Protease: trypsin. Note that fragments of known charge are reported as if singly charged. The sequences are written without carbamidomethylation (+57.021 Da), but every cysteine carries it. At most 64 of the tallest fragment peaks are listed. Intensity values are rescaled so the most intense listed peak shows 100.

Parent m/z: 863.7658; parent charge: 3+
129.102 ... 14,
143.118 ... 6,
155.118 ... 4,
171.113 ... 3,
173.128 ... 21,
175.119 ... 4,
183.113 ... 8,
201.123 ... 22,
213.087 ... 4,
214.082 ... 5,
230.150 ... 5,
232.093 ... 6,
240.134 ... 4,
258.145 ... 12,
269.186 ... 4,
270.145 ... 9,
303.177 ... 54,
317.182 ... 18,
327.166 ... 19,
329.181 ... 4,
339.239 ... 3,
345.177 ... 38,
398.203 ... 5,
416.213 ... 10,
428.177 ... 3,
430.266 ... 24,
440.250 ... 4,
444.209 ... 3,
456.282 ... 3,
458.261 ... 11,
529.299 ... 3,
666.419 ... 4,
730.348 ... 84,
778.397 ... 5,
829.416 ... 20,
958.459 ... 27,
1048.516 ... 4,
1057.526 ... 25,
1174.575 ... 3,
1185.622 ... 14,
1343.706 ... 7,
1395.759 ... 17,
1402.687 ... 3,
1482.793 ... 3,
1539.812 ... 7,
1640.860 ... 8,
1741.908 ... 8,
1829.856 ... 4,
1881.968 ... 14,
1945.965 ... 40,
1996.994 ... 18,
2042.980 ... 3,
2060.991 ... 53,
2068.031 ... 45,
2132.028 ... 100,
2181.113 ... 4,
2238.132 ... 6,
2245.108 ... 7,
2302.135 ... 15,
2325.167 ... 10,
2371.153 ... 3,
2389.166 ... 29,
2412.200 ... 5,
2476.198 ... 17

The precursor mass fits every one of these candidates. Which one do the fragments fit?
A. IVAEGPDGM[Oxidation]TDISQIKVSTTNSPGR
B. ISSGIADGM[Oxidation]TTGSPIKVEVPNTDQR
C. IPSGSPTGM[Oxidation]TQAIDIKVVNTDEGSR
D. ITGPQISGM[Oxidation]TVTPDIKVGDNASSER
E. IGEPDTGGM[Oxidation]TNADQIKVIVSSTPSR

B, namely ISSGIADGM[Oxidation]TTGSPIKVEVPNTDQR. Ion matches (b and y): 2 for A, 23 for B, 2 for C, 2 for D and 4 for E.

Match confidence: 0.99
Peak annotations: 143.118 (int. GI-CO), 171.113 (int. GI), 173.128 (a(2)), 175.119 (y(1)), 183.113 (b(2)-H2O), 201.123 (b(2)), 214.082 (int. SSG-H2O), 232.093 (int. SSG), 240.134 (int. SGI-H2O), 258.145 (int. SGI), 270.145 (b(3)-H2O), 303.177 (y(2)), 317.182 (a(4)), 327.166 (b(4)-H2O), 329.181 (int. SGIA), 339.239 (int. PIK), 345.177 (b(4)), 428.177 (int. PNTD), 430.266 (a(5)), 440.250 (b(5)-H2O), 456.282 (int. KVEV), 458.261 (b(5)), 529.299 (b(6)), 666.419 (int. PIKVEV), 730.348 (y(6)), 829.416 (y(7)), 958.459 (y(8)), 1057.526 (y(9)), 1185.622 (y(10)), 1395.759 (y(12)), 1482.793 (y(13)), 1539.812 (y(14)), 1640.860 (y(15)), 1741.908 (y(16)), 1881.968 (y(18)-CH4SO), 1945.965 (y(18)), 1996.994 (y(19)-CH4SO), 2042.980 (y(19)-H2O), 2060.991 (y(19)), 2068.031 (y(20)-CH4SO), 2132.028 (y(20)), 2181.113 (y(21)-CH4SO), 2238.132 (y(22)-CH4SO), 2245.108 (y(21)), 2302.135 (y(22)), 2325.167 (y(23)-CH4SO), 2371.153 (y(23)-H2O), 2389.166 (y(23)), 2412.200 (y(24)-CH4SO), 2476.198 (y(24))